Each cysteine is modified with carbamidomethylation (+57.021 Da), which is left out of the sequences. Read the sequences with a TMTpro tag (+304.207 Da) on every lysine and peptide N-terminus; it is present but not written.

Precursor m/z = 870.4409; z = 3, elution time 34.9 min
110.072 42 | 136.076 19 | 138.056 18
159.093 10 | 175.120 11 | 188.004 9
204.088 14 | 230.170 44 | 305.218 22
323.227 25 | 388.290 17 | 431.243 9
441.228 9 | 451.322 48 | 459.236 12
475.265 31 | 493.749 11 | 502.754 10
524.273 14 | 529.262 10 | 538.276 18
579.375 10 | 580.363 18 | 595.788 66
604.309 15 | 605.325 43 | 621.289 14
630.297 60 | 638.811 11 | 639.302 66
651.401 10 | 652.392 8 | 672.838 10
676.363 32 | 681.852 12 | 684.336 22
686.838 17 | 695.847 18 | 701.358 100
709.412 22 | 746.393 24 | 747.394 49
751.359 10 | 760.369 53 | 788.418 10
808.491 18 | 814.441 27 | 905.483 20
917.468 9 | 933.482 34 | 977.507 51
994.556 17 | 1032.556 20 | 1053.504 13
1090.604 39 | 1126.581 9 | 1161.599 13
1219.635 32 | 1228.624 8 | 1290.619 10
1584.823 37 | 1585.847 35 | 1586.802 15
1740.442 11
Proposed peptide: HSSATESADSIEIYIPEAQTR (confident)
Modified residues: only the fixed ones
Monoisotopic mass: 2608.2941 Da
Mass error: +2.6 ppm
Bond coverage: 14 of 20
Protein: Disks large-associated protein 3 (Dlgap3, Q6PFD5)
Location: 956-976
Organism: Mus musculus
Peak assignments: {"110.07": "imm H", "136.08": "imm Y", "175.12": "y1", "305.22": "tag ion", "459.24": "b6++", "475.27": "y4", "493.75": "b7-H2O++", "502.75": "b7++", "529.26": "b8-H2O++", "538.28": "b8++", "595.79": "b9++", "604.31": "y5", "630.30": "b10-H2O++", "639.30": "b10++", "684.34": "y6-NH3", "686.84": "b11-H2O++", "695.85": "b11++", "701.36": "y6", "751.36": "b12-H2O++", "760.37": "b12++", "788.42": "b5", "814.44": "y7", "917.47": "b6", "977.51": "y8", "1090.60": "y9", "1219.64": "y10"}
Further peaks fit a co-eluting peptide: GQDAAWVEEK/2 at m/z 870.98, with y1 451.32, y2 580.36, b3 605.33, b4 676.36, y3 709.41, b5 747.39, b6 933.48, y5 994.56, b8 1161.60

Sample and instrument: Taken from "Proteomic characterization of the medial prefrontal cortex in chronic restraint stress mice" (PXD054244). The sample was sourced from Mus musculus. Experimental condition: material: medial prefrontal cortex. The peptides result from digestion with trypsin. The instrument used was Orbitrap Fusion Lumos.